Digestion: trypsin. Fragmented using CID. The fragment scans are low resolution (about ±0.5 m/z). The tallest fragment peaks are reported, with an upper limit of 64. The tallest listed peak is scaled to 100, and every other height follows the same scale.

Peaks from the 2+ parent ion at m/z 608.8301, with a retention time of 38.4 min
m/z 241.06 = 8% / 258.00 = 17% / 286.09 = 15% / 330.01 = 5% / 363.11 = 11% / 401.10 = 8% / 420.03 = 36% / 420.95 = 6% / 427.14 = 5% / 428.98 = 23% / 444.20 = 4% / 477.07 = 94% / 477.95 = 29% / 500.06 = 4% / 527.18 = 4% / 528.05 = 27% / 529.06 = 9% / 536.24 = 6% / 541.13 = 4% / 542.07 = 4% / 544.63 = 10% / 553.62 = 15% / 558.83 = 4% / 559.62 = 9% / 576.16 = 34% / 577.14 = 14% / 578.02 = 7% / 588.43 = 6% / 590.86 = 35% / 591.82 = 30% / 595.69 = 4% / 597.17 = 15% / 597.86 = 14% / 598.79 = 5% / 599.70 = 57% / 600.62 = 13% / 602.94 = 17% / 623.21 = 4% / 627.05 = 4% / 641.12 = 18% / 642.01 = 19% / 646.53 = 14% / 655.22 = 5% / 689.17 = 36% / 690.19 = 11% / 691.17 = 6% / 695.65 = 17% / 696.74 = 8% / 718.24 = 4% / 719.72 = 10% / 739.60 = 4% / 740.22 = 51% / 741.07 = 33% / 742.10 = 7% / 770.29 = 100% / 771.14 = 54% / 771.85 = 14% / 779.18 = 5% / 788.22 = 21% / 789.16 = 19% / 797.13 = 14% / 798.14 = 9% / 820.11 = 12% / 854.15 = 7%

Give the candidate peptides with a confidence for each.
VDDVVLVGGSTR
Reliability: 0.99
Runners-up: -

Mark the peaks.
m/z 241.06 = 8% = n/a / 258.00 = 17% = y2-H2O / 286.09 = 15% = n/a / 330.01 = 5% = b3 / 363.11 = 11% = y3 / 401.10 = 8% = a4 / 420.03 = 36% = y4 / 420.95 = 6% = y4 isotope / 427.14 = 5% = n/a / 428.98 = 23% = b4 / 444.20 = 4% = y9 2+ / 477.07 = 94% = y5 / 477.95 = 29% = y5 isotope / 500.06 = 4% = a5 / 527.18 = 4% = n/a / 528.05 = 27% = b5 / 529.06 = 9% = b5 isotope / 536.24 = 6% = n/a / 541.13 = 4% = n/a / 542.07 = 4% = n/a / 544.63 = 10% = n/a / 553.62 = 15% = n/a / 558.83 = 4% = n/a / 559.62 = 9% = n/a / 576.16 = 34% = y6 / 577.14 = 14% = y6 isotope / 578.02 = 7% = n/a / 588.43 = 6% = n/a / 590.86 = 35% = n/a / 591.82 = 30% = n/a / 595.69 = 4% = n/a / 597.17 = 15% = n/a / 597.86 = 14% = n/a / 598.79 = 5% = n/a / 599.70 = 57% = precursor-H2O 2+ / 600.62 = 13% = n/a / 602.94 = 17% = n/a / 623.21 = 4% = b6-H2O / 627.05 = 4% = n/a / 641.12 = 18% = b6 / 642.01 = 19% = n/a / 646.53 = 14% = n/a / 655.22 = 5% = n/a / 689.17 = 36% = y7 / 690.19 = 11% = y7 isotope / 691.17 = 6% = n/a / 695.65 = 17% = n/a / 696.74 = 8% = n/a / 718.24 = 4% = n/a / 719.72 = 10% = n/a / 739.60 = 4% = n/a / 740.22 = 51% = b7 / 741.07 = 33% = n/a / 742.10 = 7% = n/a / 770.29 = 100% = n/a / 771.14 = 54% = n/a / 771.85 = 14% = n/a / 779.18 = 5% = b8-H2O / 788.22 = 21% = y8 / 789.16 = 19% = n/a / 797.13 = 14% = b8 / 798.14 = 9% = b8 isotope / 820.11 = 12% = n/a / 854.15 = 7% = b9